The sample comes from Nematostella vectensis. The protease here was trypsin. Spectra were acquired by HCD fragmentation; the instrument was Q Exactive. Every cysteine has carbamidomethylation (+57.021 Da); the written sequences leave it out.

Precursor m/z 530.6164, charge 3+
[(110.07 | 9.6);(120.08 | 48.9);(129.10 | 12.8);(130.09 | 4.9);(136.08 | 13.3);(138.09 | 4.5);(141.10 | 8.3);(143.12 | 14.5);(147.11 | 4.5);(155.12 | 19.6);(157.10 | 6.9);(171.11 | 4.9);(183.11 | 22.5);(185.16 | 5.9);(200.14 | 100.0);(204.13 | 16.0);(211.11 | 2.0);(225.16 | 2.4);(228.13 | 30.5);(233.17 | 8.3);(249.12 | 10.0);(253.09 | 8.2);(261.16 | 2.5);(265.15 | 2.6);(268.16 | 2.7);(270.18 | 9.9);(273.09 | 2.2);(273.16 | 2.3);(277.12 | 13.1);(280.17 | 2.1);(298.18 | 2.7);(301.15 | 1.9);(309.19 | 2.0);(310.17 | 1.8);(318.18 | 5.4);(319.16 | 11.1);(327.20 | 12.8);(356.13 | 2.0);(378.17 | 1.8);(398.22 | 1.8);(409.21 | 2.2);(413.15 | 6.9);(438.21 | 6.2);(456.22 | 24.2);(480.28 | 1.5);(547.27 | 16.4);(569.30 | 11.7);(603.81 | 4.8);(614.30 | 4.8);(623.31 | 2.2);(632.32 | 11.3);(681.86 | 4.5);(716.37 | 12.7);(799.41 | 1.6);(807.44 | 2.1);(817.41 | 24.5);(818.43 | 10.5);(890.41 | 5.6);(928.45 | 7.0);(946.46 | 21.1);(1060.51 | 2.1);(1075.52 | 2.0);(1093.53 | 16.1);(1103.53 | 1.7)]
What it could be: {"NLVGLFETFLHDGK": "99%"}
Modifications: none
Elemental formula: C74H112N18O21
Theoretical neutral mass: 1588.8249 Da
Precursor mass error: +1.5 ppm
Measured neutral mass: 1588.827 Da
Residues whose order the peaks leave open: N1-L2
Peak identities: 110.07 is imm(H) | 120.08 is imm(F) | 129.10 is y1-H2O | 130.09 is y1-NH3 | 143.12 is internal GL-CO | 147.11 is y1 | 157.10 is internal VG | 171.11 is internal GL | 200.14 is a2 | 204.13 is y2 | 211.11 is b2-NH3 | 228.13 is b2 | 233.17 is internal LF-CO | 249.12 is internal TF | 253.09 is internal HD | 261.16 is internal LF | 270.18 is internal LVG | 277.12 is internal FE | 301.15 is y3-H2O | 309.19 is b3-H2O | 310.17 is b3-NH3 | 318.18 is internal GLF | 319.16 is y3 | 327.20 is b3 | 378.17 is internal FET | 398.22 is internal FLH | 409.21 is y7^2 | 438.21 is y4-H2O | 456.22 is y4 | 480.28 is b5-NH3 | 547.27 is y9^2 | 569.30 is y5 | 603.81 is y10^2 | 623.31 is y11-H2O^2 | 632.32 is y11^2 | 681.86 is y12^2 | 716.37 is y6 | 799.41 is y7-H2O | 817.41 is y7 | 928.45 is y8-H2O | 946.46 is y8 | 1075.52 is y9-H2O | 1093.53 is y9